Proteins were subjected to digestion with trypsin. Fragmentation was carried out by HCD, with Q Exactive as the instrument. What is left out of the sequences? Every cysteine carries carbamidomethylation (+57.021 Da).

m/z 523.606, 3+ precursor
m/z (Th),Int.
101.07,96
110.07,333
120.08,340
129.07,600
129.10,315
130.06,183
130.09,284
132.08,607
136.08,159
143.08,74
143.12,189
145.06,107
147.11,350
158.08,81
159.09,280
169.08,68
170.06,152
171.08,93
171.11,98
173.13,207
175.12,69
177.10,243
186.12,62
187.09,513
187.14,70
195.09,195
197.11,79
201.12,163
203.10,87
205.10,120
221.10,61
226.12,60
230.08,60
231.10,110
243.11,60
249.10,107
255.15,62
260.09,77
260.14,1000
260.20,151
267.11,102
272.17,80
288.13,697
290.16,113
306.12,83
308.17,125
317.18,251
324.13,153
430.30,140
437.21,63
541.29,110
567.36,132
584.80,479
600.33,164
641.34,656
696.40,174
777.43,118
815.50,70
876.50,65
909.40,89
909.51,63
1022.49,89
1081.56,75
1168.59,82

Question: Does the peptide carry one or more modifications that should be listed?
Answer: No modification to report.

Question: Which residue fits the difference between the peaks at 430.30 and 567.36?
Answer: The residue matching the gap of 137.06 is histidine (H), residue mass 137.06.

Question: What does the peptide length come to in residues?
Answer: 14 amino acid residues.

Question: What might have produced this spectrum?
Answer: TWISGDNVEHGIIK
Certainty: firm

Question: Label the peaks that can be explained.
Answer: 110.07 imm. H, 129.10 y1-18, 130.09 y1-17, 143.12 GI-28 internal, 145.06 SG internal, 147.11 y1, 159.09 imm. W, 171.11 GI internal, 173.13 IS-28 internal, 187.14 y3^2+, 195.09 HG internal, 201.12 IS internal, 230.08 DN internal, 249.10 EH-18 internal, 260.09 SGD internal, 260.14 a2, 260.20 y2, 267.11 EH internal, 288.13 b2, 306.12 EHG-18 internal, 308.17 HGI internal, 324.13 EHG internal, 430.30 y4, 437.21 EHGI internal, 541.29 y10^2+, 567.36 y5, 584.80 y11^2+, 641.34 y12^2+, 696.40 y6, 909.51 y8, 1081.56 y10, 1168.59 y11